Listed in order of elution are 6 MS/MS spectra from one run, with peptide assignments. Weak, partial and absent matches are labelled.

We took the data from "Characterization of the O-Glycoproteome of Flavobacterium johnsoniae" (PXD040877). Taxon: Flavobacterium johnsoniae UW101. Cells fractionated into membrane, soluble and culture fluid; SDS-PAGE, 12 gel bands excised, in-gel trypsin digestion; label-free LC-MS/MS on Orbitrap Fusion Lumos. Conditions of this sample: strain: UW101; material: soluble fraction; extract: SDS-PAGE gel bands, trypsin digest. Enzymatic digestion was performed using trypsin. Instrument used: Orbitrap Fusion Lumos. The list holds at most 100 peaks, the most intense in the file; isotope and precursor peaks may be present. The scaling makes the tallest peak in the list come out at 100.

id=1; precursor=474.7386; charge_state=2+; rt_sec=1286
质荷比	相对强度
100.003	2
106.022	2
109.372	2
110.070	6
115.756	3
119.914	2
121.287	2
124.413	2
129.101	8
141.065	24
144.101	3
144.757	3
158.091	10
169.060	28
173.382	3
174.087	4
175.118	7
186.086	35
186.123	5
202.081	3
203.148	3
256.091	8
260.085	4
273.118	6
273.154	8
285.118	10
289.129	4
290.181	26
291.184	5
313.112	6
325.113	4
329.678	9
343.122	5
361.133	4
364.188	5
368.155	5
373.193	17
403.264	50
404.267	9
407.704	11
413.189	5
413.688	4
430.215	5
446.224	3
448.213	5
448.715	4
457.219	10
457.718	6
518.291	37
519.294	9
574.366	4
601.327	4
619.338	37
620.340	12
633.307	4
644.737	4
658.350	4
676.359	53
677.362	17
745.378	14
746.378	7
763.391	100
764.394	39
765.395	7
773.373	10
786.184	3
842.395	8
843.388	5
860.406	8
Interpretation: ANSGTDISR[+28.0313] [85%]
Identified fragments: 158.09: a2, 169.06: b2-NH3, 174.09: int. NS-CO, 186.09: b2, 186.12: y1-NH3, 202.08: int. NS, 203.15: y1, 256.09: b3-NH3, 273.12: b3, 273.15: y2-NH3, 290.18: y2, 291.18: y2 isotope, 313.11: b4-NH3, 329.68: y6-H2O 2+, 361.13: int. SGTD, 373.19: y7-H2O 2+, 403.26: y3, 404.27: y3 isotope, 430.22: y8-H2O 2+, 518.29: y4, 519.29: y4 isotope, 601.33: y5-H2O, 619.34: y5, 620.34: y5 isotope, 658.35: y6-H2O, 676.36: y6, 677.36: y6 isotope, 745.38: y7-H2O, 746.38: y7-H2O isotope, 763.39: y7, 764.39: y7 isotope, 765.40: y7 2nd isotope, 860.41: y8-NH3

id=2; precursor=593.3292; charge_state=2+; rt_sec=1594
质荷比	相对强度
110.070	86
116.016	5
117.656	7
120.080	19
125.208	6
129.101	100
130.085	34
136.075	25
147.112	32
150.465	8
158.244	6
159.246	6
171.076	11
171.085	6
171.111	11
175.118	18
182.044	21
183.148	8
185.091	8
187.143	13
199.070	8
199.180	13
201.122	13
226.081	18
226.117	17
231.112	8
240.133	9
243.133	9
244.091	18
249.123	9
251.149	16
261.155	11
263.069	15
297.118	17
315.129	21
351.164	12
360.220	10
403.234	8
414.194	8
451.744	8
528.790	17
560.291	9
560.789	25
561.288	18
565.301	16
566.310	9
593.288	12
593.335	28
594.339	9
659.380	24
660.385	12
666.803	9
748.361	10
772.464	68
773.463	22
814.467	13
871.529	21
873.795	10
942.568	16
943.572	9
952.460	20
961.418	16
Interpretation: [+42.0106]-SNAVINEIRK [85%]
Identified fragments: 129.10: y1-H2O, 130.09: y1-NH3, 147.11: y1, 226.08: b2-H2O, 244.09: b2, 297.12: b3-H2O, 315.13: b3, 414.19: b4, 659.38: y5, 660.39: y5 isotope, 772.46: y6, 773.46: y6 isotope, 871.53: y7, 942.57: y8, 943.57: y8 isotope

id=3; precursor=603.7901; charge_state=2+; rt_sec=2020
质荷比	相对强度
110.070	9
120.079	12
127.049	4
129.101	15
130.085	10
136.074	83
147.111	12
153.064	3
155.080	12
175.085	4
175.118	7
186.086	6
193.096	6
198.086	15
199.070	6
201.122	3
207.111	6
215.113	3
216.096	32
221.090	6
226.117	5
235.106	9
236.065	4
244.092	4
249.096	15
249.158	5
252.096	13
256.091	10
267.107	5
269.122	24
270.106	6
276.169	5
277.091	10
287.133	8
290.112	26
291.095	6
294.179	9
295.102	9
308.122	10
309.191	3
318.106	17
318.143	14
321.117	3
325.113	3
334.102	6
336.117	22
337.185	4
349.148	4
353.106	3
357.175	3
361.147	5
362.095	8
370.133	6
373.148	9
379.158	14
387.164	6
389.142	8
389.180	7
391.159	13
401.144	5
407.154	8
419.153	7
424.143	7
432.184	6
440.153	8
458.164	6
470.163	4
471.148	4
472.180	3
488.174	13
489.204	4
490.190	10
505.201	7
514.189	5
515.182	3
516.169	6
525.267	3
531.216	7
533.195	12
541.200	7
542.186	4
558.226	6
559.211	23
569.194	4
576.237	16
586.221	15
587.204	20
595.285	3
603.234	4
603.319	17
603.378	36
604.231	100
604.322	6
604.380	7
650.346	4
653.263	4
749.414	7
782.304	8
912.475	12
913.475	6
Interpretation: [+42.0106]-DHYVNELFK [70%]
Identified fragments: 110.07: imm H, 120.08: imm F, 129.10: y1-H2O, 130.09: y1-NH3, 136.07: imm Y, 147.11: y1, 267.11: a2, 276.17: y2-H2O, 277.09: b2-H2O, 294.18: y2, 295.10: b2, 357.18: int. NEL, 440.15: b3-H2O, 458.16: b3, 525.27: y8 2+, 650.35: y5, 653.26: b5-H2O, 749.41: y6, 782.30: b6-H2O, 912.48: y7, 913.48: y7 isotope

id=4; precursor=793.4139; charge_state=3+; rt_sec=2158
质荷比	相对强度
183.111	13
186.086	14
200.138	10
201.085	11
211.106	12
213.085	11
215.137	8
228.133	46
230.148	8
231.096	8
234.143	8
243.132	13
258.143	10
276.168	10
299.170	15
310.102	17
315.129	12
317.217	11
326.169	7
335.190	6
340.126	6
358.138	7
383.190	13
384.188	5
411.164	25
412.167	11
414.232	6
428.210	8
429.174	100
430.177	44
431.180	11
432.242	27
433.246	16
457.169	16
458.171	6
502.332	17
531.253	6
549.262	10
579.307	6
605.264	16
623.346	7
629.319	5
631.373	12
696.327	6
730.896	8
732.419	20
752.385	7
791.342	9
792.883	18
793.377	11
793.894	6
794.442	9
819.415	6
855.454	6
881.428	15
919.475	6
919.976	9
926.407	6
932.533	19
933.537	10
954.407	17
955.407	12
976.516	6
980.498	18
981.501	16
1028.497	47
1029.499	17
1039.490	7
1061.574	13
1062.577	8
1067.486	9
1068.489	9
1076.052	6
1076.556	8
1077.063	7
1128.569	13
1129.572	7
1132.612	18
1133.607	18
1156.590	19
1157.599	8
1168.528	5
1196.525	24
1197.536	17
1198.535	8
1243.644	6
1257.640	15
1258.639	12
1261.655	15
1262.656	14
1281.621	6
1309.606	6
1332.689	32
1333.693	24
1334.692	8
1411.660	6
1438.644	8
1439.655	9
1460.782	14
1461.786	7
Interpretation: INAEIETFKAEAESLTEK[+57.0215]GIK [60%]; else INAEIETFKAEAESLTEKGIK[+57.0215] [10%]
Positional isomers that this scan does not fully resolve.
Identified fragments (top candidate): 200.14: a2, 211.11: b2-NH3, 228.13: b2, 299.17: b3, 315.13: int. NAE, 317.22: y3, 428.21: b4, 502.33: y4, 631.37: y5, 730.90: y13 2+, 732.42: y6, 919.48: y16 2+, 919.98: y16 2+ isotope, 932.53: y8, 933.54: y8 isotope, 1061.57: y9, 1062.58: y9 isotope, 1076.05: y19 2+, 1076.56: y19 2+ isotope, 1077.06: y19 2+ 2nd isotope, 1132.61: y10, 1133.61: y10 isotope, 1243.64: y11-H2O, 1261.66: y11, 1262.66: y11 isotope, 1332.69: y12, 1333.69: y12 isotope, 1334.69: y12 2nd isotope, 1460.78: y13, 1461.79: y13 isotope

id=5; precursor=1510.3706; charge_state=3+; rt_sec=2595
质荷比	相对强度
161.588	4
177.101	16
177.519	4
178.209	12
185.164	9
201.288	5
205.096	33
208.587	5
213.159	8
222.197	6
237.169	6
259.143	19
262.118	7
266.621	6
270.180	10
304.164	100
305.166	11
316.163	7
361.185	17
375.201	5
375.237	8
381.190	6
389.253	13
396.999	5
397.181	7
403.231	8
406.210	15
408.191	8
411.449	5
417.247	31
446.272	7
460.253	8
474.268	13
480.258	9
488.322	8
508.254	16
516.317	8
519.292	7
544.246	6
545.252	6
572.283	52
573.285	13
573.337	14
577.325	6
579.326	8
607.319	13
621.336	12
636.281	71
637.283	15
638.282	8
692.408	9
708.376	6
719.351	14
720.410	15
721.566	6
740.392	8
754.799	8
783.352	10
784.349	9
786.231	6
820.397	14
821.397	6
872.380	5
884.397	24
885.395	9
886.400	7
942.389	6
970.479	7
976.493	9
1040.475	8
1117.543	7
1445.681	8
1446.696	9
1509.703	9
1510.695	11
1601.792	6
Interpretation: GFVIVGFPANNFASQEPGTNKEIETFC[+57.0215]QQNYGVTFPMM[+15.9949]NK at M+1 [70%]; else GFVIVGFPANNFASQEPGTNKEIETFC[+57.0215]QQNYGVTFPM[+15.9949]MNK at M+1 [5%]
Positional isomers that this scan does not fully resolve.
Identified fragments (top candidate): 177.10: a2, 185.16: int. VI-CO, 205.10: b2, 213.16: int. VI, 262.12: int. NF, 270.18: int. IVG, 304.16: b3, 305.17: b3 isotope, 316.16: int. FPA, 389.25: a4, 397.18: int. PANN, 408.19: y3, 417.25: b4, 488.32: a5, 516.32: b5, 544.25: int. PANNF, 545.25: int. PANNF isotope, 572.28: y5-CH4SO, 573.29: y5-CH4SO isotope, 573.34: b6, 636.28: y5, 637.28: y5 isotope, 638.28: y5 2nd isotope, 692.41: a7, 719.35: y6-CH4SO, 720.41: b7, 783.35: y6, 784.35: y6 isotope, 820.40: y7-CH4SO, 821.40: y7-CH4SO isotope, 884.40: y7, 885.40: y7 isotope, 886.40: y7 2nd isotope, 976.49: y9-CH4SO, 1040.48: y9, 1509.70: y13-CH4SO, 1510.70: y13-CH4SO isotope

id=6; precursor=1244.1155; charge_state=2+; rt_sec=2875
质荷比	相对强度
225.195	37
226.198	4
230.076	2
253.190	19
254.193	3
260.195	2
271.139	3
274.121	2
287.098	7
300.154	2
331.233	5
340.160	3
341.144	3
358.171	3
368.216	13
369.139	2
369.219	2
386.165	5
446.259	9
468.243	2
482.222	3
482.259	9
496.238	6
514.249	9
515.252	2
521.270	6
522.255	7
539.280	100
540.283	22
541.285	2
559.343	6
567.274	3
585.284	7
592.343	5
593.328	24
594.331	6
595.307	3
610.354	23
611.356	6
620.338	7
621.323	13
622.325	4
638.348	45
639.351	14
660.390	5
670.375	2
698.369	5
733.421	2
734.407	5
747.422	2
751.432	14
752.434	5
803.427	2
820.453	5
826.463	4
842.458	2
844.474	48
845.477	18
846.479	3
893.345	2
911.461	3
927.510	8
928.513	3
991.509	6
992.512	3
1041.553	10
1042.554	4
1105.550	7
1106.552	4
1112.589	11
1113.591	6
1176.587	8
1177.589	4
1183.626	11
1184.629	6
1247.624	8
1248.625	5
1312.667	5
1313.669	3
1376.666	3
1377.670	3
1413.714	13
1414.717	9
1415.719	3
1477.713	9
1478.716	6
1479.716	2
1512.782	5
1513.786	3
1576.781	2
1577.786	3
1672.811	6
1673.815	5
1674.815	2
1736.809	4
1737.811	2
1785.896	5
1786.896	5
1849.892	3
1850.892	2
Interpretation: [+26.0157]-LIDNGVLC[+57.0215]VTEAANM[+15.9949]PSTLDAIK [85%]
Identified fragments: 225.20: a2, 226.20: a2 isotope, 230.08: int. DN, 253.19: b2, 254.19: b2 isotope, 260.20: y2, 271.14: int. NGV, 274.12: int. LC[+57.0215], 287.10: int. DNG, 300.15: int. LDA, 331.23: y3, 368.22: b3, 369.22: b3 isotope, 386.17: int. DNGV, 446.26: y4, 482.26: b4, 514.25: int. PSTLD, 515.25: int. PSTLD isotope, 521.27: b5-H2O, 522.26: b5-NH3, 539.28: b5, 540.28: b5 isotope, 541.29: b5 2nd isotope, 559.34: y5, 585.28: int. PSTLDA, 610.35: a6, 611.36: a6 isotope, 620.34: b6-H2O, 621.32: b6-NH3, 622.33: b6-NH3 isotope, 638.35: b6, 639.35: b6 isotope, 660.39: y6, 733.42: b7-H2O, 734.41: b7-NH3, 747.42: y7, 751.43: b7, 752.43: b7 isotope, 826.46: y8-H2O, 844.47: y8, 845.48: y8 isotope, 846.48: y8 2nd isotope, 911.46: b8, 927.51: y9-CH4SO, 928.51: y9-CH4SO isotope, 991.51: y9, 992.51: y9 isotope, 1041.55: y10-CH4SO, 1042.55: y10-CH4SO isotope, 1105.55: y10, 1106.55: y10 isotope, 1112.59: y11-CH4SO, 1113.59: y11-CH4SO isotope, 1176.59: y11, 1177.59: y11 isotope, 1183.63: y12-CH4SO, 1184.63: y12-CH4SO isotope, 1247.62: y12, 1248.63: y12 isotope, 1312.67: y13-CH4SO, 1313.67: y13-CH4SO isotope, 1376.67: y13, 1377.67: y13 isotope, 1413.71: y14-CH4SO, 1414.72: y14-CH4SO isotope, 1415.72: y14-CH4SO 2nd isotope, 1477.71: y14, 1478.72: y14 isotope, 1479.72: y14 2nd isotope, 1512.78: y15-CH4SO, 1513.79: y15-CH4SO isotope, 1576.78: y15, 1577.79: y15 isotope, 1672.81: y16-CH4SO, 1673.82: y16-CH4SO isotope, 1674.82: y16-CH4SO 2nd isotope, 1736.81: y16, 1737.81: y16 isotope, 1785.90: y17-CH4SO, 1786.90: y17-CH4SO isotope, 1849.89: y17, 1850.89: y17 isotope